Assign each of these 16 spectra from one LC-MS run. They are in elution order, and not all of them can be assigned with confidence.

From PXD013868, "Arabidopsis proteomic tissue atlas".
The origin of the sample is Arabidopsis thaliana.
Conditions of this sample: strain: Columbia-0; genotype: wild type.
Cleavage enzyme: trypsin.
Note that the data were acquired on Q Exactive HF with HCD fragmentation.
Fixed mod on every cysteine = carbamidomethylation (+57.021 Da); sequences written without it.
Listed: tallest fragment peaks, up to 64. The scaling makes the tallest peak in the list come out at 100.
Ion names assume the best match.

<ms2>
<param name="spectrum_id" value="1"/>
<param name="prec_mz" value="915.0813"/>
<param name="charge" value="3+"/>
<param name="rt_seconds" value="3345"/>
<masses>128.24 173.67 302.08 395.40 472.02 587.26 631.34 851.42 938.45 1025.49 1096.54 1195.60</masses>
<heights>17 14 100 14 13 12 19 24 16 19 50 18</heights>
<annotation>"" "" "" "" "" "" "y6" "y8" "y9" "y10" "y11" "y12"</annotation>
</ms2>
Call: EAEAESGGGGSGSGTDVVVASSGYGAQEVK selected as M+1 (possible)

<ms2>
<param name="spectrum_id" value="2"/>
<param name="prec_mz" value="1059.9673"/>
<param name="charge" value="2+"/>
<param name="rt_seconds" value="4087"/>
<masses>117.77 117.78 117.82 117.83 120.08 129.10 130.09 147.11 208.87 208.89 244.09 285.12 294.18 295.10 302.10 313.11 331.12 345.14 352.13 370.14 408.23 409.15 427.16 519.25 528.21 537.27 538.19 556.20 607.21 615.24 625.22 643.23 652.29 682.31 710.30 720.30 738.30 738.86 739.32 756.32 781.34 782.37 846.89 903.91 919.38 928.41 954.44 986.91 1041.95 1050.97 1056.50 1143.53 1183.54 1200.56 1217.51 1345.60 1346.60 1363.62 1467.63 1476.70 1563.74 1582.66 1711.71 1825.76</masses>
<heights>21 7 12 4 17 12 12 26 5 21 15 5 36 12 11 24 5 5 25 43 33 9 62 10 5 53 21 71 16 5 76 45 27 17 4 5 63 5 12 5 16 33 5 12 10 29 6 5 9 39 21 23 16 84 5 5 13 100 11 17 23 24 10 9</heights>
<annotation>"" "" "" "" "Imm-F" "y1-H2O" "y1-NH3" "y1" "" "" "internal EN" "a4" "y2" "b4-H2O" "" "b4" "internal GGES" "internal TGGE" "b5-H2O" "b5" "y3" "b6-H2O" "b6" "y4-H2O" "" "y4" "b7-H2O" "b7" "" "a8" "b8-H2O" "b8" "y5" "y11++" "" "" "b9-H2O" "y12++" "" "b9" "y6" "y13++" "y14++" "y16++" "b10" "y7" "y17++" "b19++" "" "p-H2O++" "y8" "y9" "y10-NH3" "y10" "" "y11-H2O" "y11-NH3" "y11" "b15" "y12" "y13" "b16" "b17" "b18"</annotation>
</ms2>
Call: GN[Ammonia-loss]GTGGESIYGSKFEDENFK (likely)

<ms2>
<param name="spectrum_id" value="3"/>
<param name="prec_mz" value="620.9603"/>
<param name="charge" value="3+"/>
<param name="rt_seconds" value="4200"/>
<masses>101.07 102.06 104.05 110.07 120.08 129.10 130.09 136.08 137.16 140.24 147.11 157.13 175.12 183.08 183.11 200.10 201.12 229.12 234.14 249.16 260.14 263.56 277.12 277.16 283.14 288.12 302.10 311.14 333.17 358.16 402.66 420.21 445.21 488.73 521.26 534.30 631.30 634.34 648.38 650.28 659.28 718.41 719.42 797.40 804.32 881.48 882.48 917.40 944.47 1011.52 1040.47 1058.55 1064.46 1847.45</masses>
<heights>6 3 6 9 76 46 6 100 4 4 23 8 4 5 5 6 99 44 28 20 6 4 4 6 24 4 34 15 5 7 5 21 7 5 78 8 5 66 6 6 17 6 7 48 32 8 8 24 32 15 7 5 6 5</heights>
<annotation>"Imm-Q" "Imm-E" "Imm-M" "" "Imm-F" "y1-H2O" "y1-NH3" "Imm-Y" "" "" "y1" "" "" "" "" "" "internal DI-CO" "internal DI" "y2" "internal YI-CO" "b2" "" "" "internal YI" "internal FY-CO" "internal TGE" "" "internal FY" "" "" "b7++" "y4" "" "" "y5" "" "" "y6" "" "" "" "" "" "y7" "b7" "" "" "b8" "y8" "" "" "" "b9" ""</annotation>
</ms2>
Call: MKEGQN[Deamidated]DIFYITGESK (likely); else MKEGQ[Deamidated]NDIFYITGESK (unlikely)

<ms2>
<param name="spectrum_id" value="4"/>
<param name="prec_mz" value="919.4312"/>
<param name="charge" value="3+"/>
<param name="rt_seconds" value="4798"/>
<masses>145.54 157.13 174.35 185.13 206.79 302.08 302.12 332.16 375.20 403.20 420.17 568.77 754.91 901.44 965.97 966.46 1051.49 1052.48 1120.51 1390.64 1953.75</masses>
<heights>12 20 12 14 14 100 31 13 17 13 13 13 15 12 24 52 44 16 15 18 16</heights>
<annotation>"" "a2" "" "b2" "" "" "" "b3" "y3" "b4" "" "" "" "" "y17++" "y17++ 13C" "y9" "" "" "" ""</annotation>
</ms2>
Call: AIM[Oxidation]AQYMPLDSQPEIPNHVNDERA selected as M+1 (probable)
Intensity explained: 41%
Backbone bonds with an ion: 6 of 23
Stretches of unproven order: A1-I2, Q5-M7, P8-I15, P16-D21, E22-A24

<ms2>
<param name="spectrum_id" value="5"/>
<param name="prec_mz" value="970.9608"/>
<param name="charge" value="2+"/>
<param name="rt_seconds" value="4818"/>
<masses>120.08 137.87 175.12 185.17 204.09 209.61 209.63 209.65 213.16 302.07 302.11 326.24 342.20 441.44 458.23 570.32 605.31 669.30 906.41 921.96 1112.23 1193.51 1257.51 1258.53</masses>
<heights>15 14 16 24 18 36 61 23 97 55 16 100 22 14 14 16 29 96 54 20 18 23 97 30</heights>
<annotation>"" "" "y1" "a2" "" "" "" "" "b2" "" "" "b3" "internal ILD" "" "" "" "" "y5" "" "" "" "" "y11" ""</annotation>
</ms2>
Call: VIILDEPTSGMDPYSM[Oxidation]R selected as M+1 (probable)
Intensity explained: 50%
Backbone bonds with an ion: 5 of 16
Stretches of unproven order: V1-I2, L4-E6, P7-D12, P13-M16

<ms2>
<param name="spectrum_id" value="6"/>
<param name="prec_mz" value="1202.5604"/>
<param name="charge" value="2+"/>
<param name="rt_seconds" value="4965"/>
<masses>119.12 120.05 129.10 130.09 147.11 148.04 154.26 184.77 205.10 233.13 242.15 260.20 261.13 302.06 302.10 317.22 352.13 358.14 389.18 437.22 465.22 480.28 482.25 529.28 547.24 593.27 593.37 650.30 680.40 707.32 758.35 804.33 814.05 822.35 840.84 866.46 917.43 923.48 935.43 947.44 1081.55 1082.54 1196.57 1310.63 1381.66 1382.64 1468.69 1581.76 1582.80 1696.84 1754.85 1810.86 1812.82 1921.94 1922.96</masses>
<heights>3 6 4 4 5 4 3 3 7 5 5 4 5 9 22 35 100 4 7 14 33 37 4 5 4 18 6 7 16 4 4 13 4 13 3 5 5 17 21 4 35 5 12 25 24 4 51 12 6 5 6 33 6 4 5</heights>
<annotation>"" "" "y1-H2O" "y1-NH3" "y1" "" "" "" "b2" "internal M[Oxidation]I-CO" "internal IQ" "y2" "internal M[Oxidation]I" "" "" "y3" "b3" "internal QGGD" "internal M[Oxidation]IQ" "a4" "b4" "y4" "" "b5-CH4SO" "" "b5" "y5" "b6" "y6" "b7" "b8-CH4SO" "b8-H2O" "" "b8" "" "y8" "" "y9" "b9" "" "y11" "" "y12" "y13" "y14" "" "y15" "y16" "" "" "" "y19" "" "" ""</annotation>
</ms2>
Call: GFM[Oxidation]IQGGDISANDGTGGESIYGLK selected as M+1 (confident)
Intensity explained: 84%
Backbone bonds with an ion: 20 of 23
Stretches of unproven order: G1-F2, G14-T15, G17-E18

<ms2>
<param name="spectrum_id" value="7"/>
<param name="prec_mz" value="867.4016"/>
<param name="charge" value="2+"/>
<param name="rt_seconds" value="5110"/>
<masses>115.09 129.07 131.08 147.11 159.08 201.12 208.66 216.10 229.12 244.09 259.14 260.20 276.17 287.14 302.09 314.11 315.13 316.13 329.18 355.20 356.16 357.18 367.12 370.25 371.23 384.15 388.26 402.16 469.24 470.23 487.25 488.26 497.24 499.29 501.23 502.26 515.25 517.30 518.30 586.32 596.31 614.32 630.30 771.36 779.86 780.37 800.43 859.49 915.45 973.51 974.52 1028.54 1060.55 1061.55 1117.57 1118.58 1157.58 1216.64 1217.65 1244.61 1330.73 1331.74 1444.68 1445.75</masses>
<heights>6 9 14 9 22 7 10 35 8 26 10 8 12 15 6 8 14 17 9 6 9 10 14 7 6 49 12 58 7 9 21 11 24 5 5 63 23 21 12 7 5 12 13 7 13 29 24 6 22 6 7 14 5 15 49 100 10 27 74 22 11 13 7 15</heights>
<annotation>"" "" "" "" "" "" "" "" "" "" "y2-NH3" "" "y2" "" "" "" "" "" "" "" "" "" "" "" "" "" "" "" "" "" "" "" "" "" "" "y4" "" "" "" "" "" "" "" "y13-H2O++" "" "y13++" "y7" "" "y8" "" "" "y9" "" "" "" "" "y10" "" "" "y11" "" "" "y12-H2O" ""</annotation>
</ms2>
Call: SSPW[Dioxidation]SELDGLQPETR (probable)
Intensity explained: 20%
Backbone bonds with an ion: 8 of 14
Stretches of unproven order: P3-W4, G9-Q11, P12-E13, T14-R15

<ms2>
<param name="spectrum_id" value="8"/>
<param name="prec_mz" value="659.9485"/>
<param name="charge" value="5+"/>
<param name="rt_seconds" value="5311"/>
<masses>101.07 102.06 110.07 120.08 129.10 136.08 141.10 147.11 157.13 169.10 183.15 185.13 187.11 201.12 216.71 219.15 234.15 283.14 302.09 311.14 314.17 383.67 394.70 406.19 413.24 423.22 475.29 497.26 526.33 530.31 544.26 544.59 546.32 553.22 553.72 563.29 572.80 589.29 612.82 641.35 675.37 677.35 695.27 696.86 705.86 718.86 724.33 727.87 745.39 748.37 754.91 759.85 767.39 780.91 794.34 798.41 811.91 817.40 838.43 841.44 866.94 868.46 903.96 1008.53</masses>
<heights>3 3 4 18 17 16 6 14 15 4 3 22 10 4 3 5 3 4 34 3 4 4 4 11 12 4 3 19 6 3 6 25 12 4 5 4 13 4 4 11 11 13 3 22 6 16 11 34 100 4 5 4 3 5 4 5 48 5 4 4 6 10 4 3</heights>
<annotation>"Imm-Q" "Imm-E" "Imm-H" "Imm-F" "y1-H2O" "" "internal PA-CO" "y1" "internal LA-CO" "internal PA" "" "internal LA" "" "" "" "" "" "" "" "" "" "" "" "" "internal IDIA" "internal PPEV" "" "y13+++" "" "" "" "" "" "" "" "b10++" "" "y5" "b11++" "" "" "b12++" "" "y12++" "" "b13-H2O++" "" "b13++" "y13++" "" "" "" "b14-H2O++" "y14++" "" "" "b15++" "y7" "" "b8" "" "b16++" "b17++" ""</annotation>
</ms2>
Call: KLAGDQN[Deamidated]LHFVETPALAPPEVHIDIADQQK (likely); else KLAGDQ[Deamidated]NLHFVETPALAPPEVHIDIADQQK (unlikely)

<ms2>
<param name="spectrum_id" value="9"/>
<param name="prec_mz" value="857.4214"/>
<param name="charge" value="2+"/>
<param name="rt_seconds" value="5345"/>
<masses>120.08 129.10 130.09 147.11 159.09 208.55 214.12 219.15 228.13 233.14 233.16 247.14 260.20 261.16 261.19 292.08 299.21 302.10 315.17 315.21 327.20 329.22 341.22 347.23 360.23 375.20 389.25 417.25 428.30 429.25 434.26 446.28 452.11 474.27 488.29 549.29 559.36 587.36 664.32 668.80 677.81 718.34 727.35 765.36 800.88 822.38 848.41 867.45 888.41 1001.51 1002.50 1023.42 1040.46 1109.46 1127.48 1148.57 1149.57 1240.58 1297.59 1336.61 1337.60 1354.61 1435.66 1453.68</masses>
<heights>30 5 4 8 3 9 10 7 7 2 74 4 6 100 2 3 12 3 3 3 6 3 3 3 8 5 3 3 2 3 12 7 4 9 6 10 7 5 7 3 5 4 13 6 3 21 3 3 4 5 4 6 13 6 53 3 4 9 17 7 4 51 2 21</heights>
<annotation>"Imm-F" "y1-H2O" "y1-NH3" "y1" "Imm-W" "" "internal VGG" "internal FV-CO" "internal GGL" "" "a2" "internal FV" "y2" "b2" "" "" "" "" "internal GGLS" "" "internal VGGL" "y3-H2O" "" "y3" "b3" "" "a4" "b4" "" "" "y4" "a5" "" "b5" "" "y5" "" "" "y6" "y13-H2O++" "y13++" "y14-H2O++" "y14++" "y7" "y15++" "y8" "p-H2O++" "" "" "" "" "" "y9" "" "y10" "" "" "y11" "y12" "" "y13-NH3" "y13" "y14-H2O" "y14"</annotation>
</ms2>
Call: LFVGGLSW[Dioxidation]GTDDSSLK (probable)
Intensity explained: 83%
Backbone bonds with an ion: 15 of 15
Stretches of unproven order: none

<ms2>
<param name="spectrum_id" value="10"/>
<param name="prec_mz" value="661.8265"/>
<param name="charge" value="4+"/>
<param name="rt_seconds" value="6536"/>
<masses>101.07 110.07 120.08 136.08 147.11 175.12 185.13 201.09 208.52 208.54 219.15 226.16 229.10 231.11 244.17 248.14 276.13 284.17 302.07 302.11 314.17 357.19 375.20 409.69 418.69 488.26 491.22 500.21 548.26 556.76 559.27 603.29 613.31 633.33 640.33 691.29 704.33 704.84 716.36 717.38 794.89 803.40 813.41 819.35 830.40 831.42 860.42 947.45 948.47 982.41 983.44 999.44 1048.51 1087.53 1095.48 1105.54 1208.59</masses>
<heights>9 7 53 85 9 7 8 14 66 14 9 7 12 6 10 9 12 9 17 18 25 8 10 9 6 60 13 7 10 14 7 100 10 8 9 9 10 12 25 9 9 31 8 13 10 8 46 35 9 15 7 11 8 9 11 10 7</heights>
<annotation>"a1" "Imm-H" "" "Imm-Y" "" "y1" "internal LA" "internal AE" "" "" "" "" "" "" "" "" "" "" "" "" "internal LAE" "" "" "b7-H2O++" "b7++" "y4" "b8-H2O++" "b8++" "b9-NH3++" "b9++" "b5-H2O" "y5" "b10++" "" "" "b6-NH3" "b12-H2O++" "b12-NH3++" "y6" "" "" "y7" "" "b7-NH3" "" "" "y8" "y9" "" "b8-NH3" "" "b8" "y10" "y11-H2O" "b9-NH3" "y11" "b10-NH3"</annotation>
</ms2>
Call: QPDHVMQYLLAELGTSGSLDGQQR selected as M+1 (confident)
Intensity explained: 65%
Backbone bonds with an ion: 13 of 23
Stretches of unproven order: Q1-Q7, A11-L13, G21-Q23

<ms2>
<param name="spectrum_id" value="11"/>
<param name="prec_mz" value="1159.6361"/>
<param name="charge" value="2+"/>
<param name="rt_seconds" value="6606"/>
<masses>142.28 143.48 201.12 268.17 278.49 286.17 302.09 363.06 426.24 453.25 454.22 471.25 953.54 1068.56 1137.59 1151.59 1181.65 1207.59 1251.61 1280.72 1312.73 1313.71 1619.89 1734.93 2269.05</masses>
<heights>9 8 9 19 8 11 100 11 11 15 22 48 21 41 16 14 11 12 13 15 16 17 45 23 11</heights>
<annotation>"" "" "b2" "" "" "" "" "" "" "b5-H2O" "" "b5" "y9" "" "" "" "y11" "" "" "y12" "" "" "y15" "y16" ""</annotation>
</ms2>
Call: SLGNVIDPLEVIN[Deamidated]GVTLEGLHK (probable)
Intensity explained: 36%
Backbone bonds with an ion: 7 of 21
Stretches of unproven order: S1-L2, G3-V5, P8-E10, I12-N13, G14-K22

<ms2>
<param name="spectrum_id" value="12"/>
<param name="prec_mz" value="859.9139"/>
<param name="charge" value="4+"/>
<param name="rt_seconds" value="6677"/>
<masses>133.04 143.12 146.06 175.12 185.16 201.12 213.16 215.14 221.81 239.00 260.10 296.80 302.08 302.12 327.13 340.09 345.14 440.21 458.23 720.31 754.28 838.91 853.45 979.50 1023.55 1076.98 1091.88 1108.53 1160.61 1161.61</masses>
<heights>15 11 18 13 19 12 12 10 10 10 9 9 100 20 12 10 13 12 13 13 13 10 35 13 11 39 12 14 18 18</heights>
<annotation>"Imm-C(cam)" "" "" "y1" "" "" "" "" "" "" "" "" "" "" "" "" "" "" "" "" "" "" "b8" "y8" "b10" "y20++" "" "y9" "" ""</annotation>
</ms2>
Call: WGGKPDVLVACVGGGSNAM[Oxidation]GLFHEFVNDTEVR selected as M+2 (possible)

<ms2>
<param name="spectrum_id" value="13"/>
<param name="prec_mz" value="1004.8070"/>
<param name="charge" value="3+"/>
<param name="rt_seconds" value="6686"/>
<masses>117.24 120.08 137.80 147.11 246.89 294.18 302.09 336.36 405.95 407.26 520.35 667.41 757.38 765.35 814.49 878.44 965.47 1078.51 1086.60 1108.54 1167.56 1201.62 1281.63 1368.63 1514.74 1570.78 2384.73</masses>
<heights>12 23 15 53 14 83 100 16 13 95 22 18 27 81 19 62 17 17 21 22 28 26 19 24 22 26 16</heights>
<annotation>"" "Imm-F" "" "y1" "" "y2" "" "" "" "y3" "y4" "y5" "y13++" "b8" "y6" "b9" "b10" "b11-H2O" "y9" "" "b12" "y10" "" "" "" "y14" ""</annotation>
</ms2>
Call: LDHDGAGVLSMANCGPNTN[Deamidated]GSQFFILFK selected as M+1 (probable)
Intensity explained: 69%
Backbone bonds with an ion: 14 of 27
Stretches of unproven order: L1-V8, M11-A12, N13-C14, P16-T18, G20-Q22

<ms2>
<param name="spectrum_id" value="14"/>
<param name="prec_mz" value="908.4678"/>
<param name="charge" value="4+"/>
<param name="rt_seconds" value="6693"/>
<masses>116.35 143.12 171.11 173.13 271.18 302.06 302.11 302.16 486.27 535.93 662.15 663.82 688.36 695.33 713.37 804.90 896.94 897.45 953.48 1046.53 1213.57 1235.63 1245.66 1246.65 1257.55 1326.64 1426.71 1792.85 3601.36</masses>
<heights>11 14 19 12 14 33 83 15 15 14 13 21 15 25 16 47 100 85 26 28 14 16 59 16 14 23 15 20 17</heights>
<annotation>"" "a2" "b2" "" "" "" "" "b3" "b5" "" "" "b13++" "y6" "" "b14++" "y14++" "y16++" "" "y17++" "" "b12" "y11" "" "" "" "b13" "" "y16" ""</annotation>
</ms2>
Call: AVMLADM[Oxidation]AHISGLVAAGVIPSPFEYADVVTTTTHK selected as M+2 (probable); else AVM[Oxidation]LADMAHISGLVAAGVIPSPFEYADVVTTTTHK selected as M+2 (unlikely)
Intensity explained: 45%
Backbone bonds with an ion: 11 of 34
Organism: Arabidopsis thaliana
Stretches of unproven order: A1-V2, L4-A5, D6-G12, A15-V18, P20-S21, P22-E24, Y25-V29, T30-K35

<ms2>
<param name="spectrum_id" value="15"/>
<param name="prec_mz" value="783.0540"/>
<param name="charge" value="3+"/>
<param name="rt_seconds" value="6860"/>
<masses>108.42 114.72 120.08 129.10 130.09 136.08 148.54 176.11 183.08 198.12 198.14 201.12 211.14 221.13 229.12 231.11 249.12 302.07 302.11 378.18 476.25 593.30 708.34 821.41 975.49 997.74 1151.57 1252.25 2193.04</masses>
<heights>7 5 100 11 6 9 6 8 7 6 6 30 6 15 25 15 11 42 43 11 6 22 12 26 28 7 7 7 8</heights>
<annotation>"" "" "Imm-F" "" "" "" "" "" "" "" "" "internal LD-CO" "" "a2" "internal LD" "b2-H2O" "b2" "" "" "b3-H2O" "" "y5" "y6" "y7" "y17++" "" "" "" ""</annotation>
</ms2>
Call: FTFPERPGALM[Oxidation]NFLDSFSPR selected as M+2 (probable)
Intensity explained: 60%
Backbone bonds with an ion: 5 of 19
Stretches of unproven order: F1-T2, P4-F13, S16-R20

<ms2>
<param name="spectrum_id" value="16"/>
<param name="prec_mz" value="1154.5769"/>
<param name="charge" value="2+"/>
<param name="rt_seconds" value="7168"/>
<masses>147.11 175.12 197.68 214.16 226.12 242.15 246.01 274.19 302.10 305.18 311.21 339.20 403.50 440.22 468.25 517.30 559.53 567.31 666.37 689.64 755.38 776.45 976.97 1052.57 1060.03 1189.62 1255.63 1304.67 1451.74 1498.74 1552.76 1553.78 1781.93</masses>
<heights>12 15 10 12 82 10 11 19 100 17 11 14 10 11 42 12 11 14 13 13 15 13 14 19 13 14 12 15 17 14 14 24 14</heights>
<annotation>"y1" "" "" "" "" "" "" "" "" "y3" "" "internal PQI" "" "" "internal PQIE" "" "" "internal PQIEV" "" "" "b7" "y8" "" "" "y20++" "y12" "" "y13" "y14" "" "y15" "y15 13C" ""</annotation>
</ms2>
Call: GMPQIEVTFDIDANGITTVSAK selected as M+1 (probable)
Intensity explained: 35%
Backbone bonds with an ion: 8 of 21
Stretches of unproven order: G1-M2, P3-V7, I11-N14, G15-V19, S20-A21